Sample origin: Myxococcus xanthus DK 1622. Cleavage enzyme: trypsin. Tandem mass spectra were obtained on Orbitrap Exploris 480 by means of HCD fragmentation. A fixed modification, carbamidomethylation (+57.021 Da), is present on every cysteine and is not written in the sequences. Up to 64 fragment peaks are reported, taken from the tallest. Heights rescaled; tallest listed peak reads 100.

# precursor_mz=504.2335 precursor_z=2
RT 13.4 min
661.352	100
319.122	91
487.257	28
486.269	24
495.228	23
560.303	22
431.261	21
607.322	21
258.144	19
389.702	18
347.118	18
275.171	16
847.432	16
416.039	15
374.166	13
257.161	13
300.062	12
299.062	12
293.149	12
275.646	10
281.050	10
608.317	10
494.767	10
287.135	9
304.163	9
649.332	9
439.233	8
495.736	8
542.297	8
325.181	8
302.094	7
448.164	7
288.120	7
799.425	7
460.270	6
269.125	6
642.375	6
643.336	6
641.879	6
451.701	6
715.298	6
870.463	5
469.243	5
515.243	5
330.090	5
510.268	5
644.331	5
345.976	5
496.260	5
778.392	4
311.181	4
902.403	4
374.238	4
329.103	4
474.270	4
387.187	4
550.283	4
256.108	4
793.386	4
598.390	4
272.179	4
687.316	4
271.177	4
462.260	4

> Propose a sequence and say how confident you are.
1. CWTEGVQK: confident

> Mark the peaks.
y2-H2O: 257.161
y2-NH3: 258.144
y2: 275.171
int(TEG): 288.120
a2: 319.122
b2-H2O: 329.103
b2: 347.118
y3: 374.238
int(TEGV): 387.187
y4: 431.261
b3: 448.164
precursor-H2O^2: 495.228
y5-H2O: 542.297
y5: 560.303
y6-H2O: 643.336
y6-NH3: 644.331
y6: 661.352
y7: 847.432

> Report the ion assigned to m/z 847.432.
Identity of m/z 847.432: y7 - the last 7 residues (WTEGVQK), charge 1+.